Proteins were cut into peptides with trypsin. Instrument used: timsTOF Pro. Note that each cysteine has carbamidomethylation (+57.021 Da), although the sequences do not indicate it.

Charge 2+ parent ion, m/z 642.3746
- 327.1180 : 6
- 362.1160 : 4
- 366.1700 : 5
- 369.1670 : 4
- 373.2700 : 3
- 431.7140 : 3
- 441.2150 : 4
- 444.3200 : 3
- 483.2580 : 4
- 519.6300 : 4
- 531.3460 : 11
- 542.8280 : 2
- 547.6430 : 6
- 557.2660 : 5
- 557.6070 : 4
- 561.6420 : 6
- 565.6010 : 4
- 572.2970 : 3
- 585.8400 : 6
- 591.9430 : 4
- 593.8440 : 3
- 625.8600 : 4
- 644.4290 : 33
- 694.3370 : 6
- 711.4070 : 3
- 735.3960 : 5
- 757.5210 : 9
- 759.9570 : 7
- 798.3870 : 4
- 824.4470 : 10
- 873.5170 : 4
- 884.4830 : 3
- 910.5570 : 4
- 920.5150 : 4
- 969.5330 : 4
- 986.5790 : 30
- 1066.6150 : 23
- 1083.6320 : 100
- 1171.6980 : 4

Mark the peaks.
- 444.32: y4
- 531.35: y5
- 585.84: y11++
- 644.43: y6
- 735.40: b7-H2O
- 757.52: y7
- 986.58: y9
- 1066.62: y10-NH3
- 1083.63: y10

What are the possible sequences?
LSPNDLISALLK
Match confidence: secure, 99%

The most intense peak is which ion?
Ion: y10. m/z: 1083.6320. Corresponds to the last 10 residues (PNDLISALLK), charge 1+.

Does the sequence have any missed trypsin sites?
There are none.

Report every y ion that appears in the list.
y4, y5, y6, y7, y9, y10 and y11.